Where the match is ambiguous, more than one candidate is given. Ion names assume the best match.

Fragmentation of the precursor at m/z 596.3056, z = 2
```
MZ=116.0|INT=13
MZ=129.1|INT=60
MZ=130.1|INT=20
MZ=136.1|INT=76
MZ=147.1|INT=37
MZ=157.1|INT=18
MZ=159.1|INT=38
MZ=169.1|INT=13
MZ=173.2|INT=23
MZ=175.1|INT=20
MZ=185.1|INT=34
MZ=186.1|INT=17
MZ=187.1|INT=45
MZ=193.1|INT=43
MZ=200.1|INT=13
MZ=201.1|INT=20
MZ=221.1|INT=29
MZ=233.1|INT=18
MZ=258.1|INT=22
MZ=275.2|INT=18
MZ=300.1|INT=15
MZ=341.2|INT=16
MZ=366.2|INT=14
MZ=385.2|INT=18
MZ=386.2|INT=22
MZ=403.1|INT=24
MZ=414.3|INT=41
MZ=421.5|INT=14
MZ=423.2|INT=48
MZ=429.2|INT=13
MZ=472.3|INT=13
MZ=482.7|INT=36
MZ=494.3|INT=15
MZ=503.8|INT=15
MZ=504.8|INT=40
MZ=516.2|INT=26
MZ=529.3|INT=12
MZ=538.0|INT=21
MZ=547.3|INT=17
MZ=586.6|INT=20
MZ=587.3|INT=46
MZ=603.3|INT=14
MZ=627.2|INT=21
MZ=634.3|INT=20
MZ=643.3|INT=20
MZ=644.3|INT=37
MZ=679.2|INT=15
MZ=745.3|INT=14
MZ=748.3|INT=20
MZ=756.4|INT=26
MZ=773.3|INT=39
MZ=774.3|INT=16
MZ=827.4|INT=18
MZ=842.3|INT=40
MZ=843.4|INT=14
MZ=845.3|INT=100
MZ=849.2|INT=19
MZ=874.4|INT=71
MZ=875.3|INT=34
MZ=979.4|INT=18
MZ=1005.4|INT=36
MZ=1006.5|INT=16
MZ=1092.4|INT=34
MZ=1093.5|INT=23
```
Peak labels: 147.1 -> y(1), 275.2 -> y(2), 403.1 -> y(3), 516.2 -> y(4), 644.3 -> y(5), 773.3 -> y(6), 874.4 -> y(7), 1005.4 -> y(8), 1092.4 -> y(9), 187.1 -> b(2), 258.1 -> y(2)-NH3, 385.2 -> y(3)-H2O, 386.2 -> y(3)-NH3, 169.1 -> b(2)-H2O, 300.1 -> b(3)-H2O, 159.1 -> a(2), 587.3 -> p-H2O++, 774.3 -> y(6) isotope, 875.3 -> y(7) isotope, 1006.5 -> y(8) isotope, 1093.5 -> y(9) isotope
Sequence: VSMTEQLQQK (99%)
Matched intensity: 37%; Backbone bonds with an ion: 9 of 9; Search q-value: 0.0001; Measured neutral mass: 1190.597 Da; Stretches of unproven order: none

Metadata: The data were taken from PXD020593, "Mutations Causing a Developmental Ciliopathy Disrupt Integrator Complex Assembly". Organisms in this study: Drosophila melanogaster and Homo sapiens. Sample details: strain: S2. Proteins were proteolysed with trypsin. Analysis was carried out on Orbitrap Fusion. Fragment tolerance: 0.5 m/z.